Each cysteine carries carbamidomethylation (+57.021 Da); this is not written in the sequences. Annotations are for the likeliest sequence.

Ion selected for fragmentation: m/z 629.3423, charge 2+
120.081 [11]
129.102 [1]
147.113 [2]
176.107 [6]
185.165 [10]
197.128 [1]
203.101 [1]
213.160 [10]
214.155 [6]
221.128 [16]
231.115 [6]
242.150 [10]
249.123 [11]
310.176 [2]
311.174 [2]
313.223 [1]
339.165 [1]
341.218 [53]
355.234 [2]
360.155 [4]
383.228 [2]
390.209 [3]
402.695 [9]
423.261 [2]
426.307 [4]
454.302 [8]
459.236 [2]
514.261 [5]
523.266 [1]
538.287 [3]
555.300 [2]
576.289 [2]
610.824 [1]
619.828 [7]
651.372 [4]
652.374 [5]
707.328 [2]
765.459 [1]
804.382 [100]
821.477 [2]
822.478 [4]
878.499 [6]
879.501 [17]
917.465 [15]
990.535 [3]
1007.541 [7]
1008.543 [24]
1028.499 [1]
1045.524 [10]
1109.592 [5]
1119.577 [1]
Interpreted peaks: a2+ at 185.165; b2+ at 213.160; int(LQ-CO) at 214.155; int(LQ) at 242.150; a3+ at 313.223; b3+ at 341.218; int(LQI) at 355.234; y3+ at 390.209; y6++ at 402.695; a4+ at 426.307; b4+ at 454.302; y7++ at 459.236; y8-H2O++ at 514.261; y8++ at 523.266; y4+ at 576.289; y5+ at 707.328; y6+ at 804.382; y7+ at 917.465; y8-NH3+ at 1028.499; y8+ at 1045.524
Proposed sequence: VLQIPMWSQR
Probability: 99%
Modifications: none; Chemical formula: C57H92N16O14S; Theoretical neutral mass: 1256.6700 Da; Precursor mass error: +0.1 ppm; Cleavages seen: 6 of 9; Precursor neutral mass: 1256.670 Da

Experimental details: Precursors were fragmented using HCD. These are synthetic peptides, not a digest.